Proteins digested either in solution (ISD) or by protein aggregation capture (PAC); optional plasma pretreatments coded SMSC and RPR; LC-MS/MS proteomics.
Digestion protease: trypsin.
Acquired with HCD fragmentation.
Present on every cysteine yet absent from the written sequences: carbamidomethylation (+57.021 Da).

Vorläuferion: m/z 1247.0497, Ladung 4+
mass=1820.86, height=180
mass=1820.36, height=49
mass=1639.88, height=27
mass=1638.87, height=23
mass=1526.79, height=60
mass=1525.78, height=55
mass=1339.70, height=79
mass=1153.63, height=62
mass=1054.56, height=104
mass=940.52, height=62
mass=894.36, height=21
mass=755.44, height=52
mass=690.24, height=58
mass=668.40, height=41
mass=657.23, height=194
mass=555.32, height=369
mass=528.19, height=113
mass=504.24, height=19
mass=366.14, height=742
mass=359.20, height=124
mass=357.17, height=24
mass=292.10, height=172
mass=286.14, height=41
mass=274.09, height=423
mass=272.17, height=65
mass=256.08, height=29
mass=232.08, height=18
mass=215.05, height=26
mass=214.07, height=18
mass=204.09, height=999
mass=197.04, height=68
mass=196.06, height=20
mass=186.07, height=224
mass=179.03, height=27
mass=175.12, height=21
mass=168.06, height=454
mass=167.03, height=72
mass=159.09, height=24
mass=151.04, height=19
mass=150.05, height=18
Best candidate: no reliable match